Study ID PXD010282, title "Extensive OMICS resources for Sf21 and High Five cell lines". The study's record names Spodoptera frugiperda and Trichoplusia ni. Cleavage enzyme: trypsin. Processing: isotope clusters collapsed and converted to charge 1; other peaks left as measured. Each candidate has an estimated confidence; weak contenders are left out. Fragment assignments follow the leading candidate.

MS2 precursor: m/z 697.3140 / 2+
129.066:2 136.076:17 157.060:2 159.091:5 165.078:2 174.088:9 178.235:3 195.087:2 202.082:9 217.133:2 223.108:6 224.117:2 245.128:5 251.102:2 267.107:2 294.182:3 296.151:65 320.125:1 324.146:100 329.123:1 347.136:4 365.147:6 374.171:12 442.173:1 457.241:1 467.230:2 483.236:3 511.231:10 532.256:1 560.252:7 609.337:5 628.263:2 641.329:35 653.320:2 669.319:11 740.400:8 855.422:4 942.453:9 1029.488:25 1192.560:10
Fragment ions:
imm(Y): 136.08
a2: 174.09
b2: 202.08
y2: 294.18
b3-H2O: 347.14
b3: 365.15
y3: 457.24
y5: 641.33
y6: 740.40
y7: 855.42
y8: 942.45
y9: 1029.49
y10: 1192.56
Assignment: NSYSSDVPSYFK - 99%
Monoisotopic mass: 1392.6198 Da; Precursor error: -4.5 ppm; Intensity explained: 35%; Protein match: Uncharacterized protein LOC113493553 (LOC113493553, A0A7E5VGM1); Taxon: Trichoplusia ni; Order not fixed by the main ion series: N1-S2, P8-S9, F11-K12